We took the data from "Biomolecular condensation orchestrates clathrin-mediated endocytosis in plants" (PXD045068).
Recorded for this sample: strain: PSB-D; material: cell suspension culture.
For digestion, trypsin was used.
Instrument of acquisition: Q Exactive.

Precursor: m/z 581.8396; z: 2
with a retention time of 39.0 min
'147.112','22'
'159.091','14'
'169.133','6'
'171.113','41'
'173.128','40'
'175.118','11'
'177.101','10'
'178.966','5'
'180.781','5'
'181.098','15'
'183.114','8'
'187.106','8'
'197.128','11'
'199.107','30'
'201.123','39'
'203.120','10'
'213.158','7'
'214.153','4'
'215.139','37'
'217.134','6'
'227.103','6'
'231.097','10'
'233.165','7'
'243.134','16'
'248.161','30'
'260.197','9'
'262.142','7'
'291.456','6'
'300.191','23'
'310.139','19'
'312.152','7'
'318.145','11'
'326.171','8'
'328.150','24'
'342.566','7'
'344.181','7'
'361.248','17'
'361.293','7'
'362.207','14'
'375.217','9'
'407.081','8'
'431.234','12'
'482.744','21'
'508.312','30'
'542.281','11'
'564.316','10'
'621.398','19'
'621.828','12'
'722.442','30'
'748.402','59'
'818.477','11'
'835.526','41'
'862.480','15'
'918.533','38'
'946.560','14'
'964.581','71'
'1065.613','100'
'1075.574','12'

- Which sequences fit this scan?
  PTELTLFLTK
Certainty: 99%
Competing matches: none

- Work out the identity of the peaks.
  - y1, 147.112
- y2, 248.161
- y3, 361.248
- y4, 508.312
- y5, 621.398
- y6, 722.442
- y7, 835.526
- y8, 964.581
- y9, 1065.613
- b2, 199.107
- b3, 328.150
- b5, 542.281
- y8-18, 946.560
- b2-18, 181.098
- b3-18, 310.139
- a2, 171.113
- internal LT-18, 197.128
- internal LT, 215.139
- internal TE, 231.097
- internal EL, 243.134
- internal TEL-18, 326.171
- internal TEL, 344.181
- internal TLF, 362.207

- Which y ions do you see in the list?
  y1, y2, y3, y4, y5, y6, y7, y8 and y9.

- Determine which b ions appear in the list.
  b2, b3 and b5.

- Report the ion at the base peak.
  Peak m/z 1065.613 -> y9: the last 9 residues (TELTLFLTK), charge 1+.

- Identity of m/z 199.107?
  The ion b2 gives the peak at m/z 199.107; it corresponds to the first 2 residues (PT), charge 1+.